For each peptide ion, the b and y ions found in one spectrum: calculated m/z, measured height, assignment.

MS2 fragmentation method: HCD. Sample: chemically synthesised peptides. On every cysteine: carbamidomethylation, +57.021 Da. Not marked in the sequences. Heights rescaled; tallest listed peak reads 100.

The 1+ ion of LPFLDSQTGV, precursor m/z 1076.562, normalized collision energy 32
BEGIN PEAKS
175.11 = 3 y(2);
211.14 = 34 b(2);
276.16 = 8 y(3);
358.21 = 100 b(3);
404.21 = 3 y(4);
471.30 = 26 b(4);
491.25 = 3 y(5);
586.32 = 63 b(5);
606.27 = 2 y(6);
673.36 = 18 b(6);
719.36 = 7 y(7);
801.41 = 31 b(7);
866.43 = 4 y(8);
902.46 = 13 b(8);
959.48 = 7 b(9);
963.48 = 21 y(9)
END PEAKS

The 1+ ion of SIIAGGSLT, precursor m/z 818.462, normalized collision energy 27
BEGIN PEAKS
201.12 = 46 b(2);
233.15 = 10 y(2);
314.21 = 100 b(3);
320.18 = 4 y(3);
377.20 = 4 y(4);
385.24 = 55 b(4);
434.22 = 29 y(5);
442.27 = 24 b(5);
499.29 = 50 b(6);
505.26 = 71 y(6);
586.32 = 69 b(7);
618.35 = 39 y(7);
699.40 = 20 b(8)
END PEAKS

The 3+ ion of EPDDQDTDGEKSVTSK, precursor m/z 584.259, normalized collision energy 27
BEGIN PEAKS
147.11 = 4 y(1);
234.14 = 3 y(2);
325.20 = 2 y(6)^2+;
335.19 = 6 y(3);
418.23 = 18 y(8)^2+;
434.26 = 2 y(4);
475.74 = 10 y(9)^2+;
521.29 = 6 y(5);
526.27 = 29 y(10)^2+;
583.78 = 100 y(11)^2+;
647.81 = 34 y(12)^2+;
649.39 = 2 y(6);
705.32 = 33 y(13)^2+;
759.32 = 2 b(14)^2+;
762.84 = 52 y(14)^2+;
811.36 = 2 y(15)^2+;
835.45 = 3 y(8);
950.48 = 2 y(9);
1051.53 = 2 y(10)
END PEAKS

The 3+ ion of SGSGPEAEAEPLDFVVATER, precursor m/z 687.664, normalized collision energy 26
BEGIN PEAKS
145.06 = 1 b(2);
175.12 = 7 y(1);
405.21 = 5 y(3);
411.23 = 3 y(7)^2+;
476.25 = 41 y(4);
515.21 = 4 b(6);
573.81 = 14 y(10)^2+;
575.31 = 100 y(5);
586.25 = 10 b(7);
674.38 = 28 y(6);
715.29 = 12 b(8);
786.33 = 10 b(9);
821.45 = 15 y(7);
915.37 = 59 b(10);
936.48 = 26 y(8);
1125.51 = 6 b(12);
1146.62 = 7 y(10);
1240.53 = 50 b(13);
1387.60 = 21 b(14);
1486.67 = 4 b(15)
END PEAKS

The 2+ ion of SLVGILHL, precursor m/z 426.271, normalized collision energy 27
BEGIN PEAKS
201.12 = 71 b(2);
269.16 = 43 y(2);
300.19 = 5 b(3);
326.21 = 10 y(6)^2+;
357.21 = 2 b(4);
382.24 = 16 y(3);
495.33 = 6 y(4);
552.35 = 76 y(5);
651.42 = 100 y(6)
END PEAKS

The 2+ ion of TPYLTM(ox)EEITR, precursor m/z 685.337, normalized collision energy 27
BEGIN PEAKS
175.12 = 9 y(1);
199.11 = 31 b(2);
276.17 = 12 y(2);
362.17 = 55 b(3);
389.25 = 10 y(3);
448.21 = 10 y(7)^2+;
475.26 = 32 b(4);
504.76 = 4 y(8)^2+;
518.29 = 11 y(4);
576.30 = 9 b(5);
586.29 = 29 y(9)^2+;
634.81 = 100 y(10)^2+;
647.34 = 18 y(5);
723.34 = 2 b(6);
794.37 = 26 y(6);
852.38 = 3 b(7);
895.42 = 85 y(7);
981.42 = 3 b(8);
1008.50 = 42 y(8);
1094.51 = 3 b(9);
1171.57 = 32 y(9);
1268.62 = 2 y(10)
END PEAKS

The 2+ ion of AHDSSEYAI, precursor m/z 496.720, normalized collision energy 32
BEGIN PEAKS
132.10 = 91 y(1);
203.14 = 44 y(2);
209.10 = 32 b(2);
314.12 = 2 b(6)^2+;
324.13 = 22 b(3);
366.20 = 2 y(3);
395.65 = 2 b(7)^2+;
411.16 = 14 b(4);
498.19 = 11 b(5);
627.24 = 100 b(6);
790.30 = 94 b(7);
861.34 = 33 b(8)
END PEAKS